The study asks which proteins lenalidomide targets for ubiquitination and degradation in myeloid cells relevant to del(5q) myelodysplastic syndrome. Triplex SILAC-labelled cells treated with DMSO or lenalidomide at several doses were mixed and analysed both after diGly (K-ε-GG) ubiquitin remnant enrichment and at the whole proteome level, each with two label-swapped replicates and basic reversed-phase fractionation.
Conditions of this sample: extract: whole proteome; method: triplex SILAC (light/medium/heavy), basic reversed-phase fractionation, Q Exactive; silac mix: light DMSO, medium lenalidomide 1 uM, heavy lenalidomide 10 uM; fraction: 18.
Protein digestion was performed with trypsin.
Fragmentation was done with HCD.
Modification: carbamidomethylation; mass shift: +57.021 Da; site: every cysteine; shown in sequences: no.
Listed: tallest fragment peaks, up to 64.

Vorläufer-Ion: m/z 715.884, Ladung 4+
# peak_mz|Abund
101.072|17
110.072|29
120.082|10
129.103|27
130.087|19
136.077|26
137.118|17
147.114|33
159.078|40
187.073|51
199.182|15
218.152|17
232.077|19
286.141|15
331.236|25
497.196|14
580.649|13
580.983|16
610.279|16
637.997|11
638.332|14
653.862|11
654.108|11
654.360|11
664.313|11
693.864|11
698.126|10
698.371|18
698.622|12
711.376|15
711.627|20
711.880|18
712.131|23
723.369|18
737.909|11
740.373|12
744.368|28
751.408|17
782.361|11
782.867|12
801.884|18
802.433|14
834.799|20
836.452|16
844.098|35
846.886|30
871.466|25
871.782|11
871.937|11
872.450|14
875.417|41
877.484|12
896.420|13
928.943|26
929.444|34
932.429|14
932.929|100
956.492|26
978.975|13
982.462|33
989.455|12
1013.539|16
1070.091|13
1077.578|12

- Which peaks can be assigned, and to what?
  844.098	b22^3
147.114	y1
110.072	imm. H
129.103	y1-H2O
136.077	imm. Y
956.492	y17^2
331.236	y3
712.131	precursor-NH3^4+2i
711.627	precursor-NH3^4
130.087	y1-NH3
232.077	b2
723.369	b6
698.371	y24^4+i
711.880	precursor-NH3^4+i
101.072	imm. Q
218.152	y2
751.408	b20^3
580.983	y15^3+i
836.452	b7
610.279	b5
711.376	precursor-H2O^4
286.141	int IGD
497.196	b4
638.332	y17^3+i
580.649	y15^3
698.622	y24^4+2i
737.909	y13^2
637.997	y17^3
698.126	y24^4

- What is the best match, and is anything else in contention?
  - ACQHLILIGDHQQLRPSANVYDLAK 99%